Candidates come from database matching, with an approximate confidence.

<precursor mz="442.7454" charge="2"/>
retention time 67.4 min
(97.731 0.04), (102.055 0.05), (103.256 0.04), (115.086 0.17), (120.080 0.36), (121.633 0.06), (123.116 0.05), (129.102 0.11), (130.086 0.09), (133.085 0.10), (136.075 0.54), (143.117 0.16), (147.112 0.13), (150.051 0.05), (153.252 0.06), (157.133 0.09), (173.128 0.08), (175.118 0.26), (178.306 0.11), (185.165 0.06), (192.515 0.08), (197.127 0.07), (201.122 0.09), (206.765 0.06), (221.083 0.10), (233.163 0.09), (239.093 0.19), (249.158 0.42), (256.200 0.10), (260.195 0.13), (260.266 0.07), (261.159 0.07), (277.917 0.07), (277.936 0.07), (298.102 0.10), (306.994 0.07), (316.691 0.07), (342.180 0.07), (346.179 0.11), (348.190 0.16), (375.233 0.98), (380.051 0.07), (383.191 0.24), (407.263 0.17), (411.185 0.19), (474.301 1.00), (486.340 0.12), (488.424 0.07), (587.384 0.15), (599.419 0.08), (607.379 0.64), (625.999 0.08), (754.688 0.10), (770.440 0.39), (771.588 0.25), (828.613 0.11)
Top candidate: (pyro)-QDALVSLR
Reliability: high
PTMs: cyclisation to pyroglutamate on the N-terminus; Molecular formula: C38H65N11O13; Precursor error: -0.1 ppm; Matched intensity: 31%; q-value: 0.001; Protein match: Protein RUFY3 (RUFY3, Q7L099); Residues: 388-395; Protein's organism: Homo sapiens; Observed mass: 883.476 Da; Order not shown by the fragments: Q1-A3, S6-L7
Explained peaks:
- 175.118: y1 +R
- 375.233: y3 +SL
- 474.301: y4 +V
- 587.384: y5 +L
- 298.102: b3 +(pyro)-QDA
- 411.185: b4 +L
- 383.191: a4

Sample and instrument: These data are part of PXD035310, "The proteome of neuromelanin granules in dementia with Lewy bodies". Derived from Homo sapiens. Protease for the digest: trypsin. The mass spectrometer used was Orbitrap Fusion Lumos, with HCD as the fragmentation method.